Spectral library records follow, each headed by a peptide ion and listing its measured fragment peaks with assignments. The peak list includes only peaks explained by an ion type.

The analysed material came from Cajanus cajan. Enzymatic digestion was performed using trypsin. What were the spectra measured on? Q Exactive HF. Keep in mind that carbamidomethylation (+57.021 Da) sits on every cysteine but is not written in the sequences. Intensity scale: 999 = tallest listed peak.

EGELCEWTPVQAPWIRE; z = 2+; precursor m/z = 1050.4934
1095.595  999 (y9) | 1196.644  337 (y10) | 700.378  311 (y5) | 1382.722  226 (y11) | 771.414  189 (y6) | 290.081  178 (int(CE)) |
1511.768  136 (y12) | 316.113  114 (b3) | 899.472  105 (y7) | 411.187  85 (b4-18) | 1672.791  75 (y13 iso1) | 298.103  70 (b3-18) |
1671.798  38 (y13) | 403.165  34 (int(ELC)) | 417.245  31 (y3) | 304.161  31 (y2) | 243.134  31 (int(EL)) | 987.391  30 (b8-18) |
187.072  27 (b2) | 683.352  27 (y5-17) | 1078.568  27 (y9-17) | 589.228  26 (b5) | 476.157  24 (int(CEW)) | 262.084  23 (int(CE-28)) |
571.218  23 (b5-18) | 882.455  23 (y7-17)
Estimated confidence: 0.99

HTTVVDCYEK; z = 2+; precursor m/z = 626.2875
239.114  999 (b2) | 136.076  829 (imm. Y) | 599.249  791 (y4) | 1013.459  770 (y8) | 147.113  637 (y1) | 813.348  604 (b7) |
258.145  511 (y2-18) | 714.279  491 (y5) | 912.412  469 (y7) | 130.086  451 (y1-17) | 795.344  287 (b7-18) | 1114.507  230 (y9) |
635.315  215 (b6-18) | 453.144  212 (int(CYE)) | 211.120  182 (a2) | 439.221  171 (y3) | 221.104  170 (b2-18)
Estimated confidence: 0.99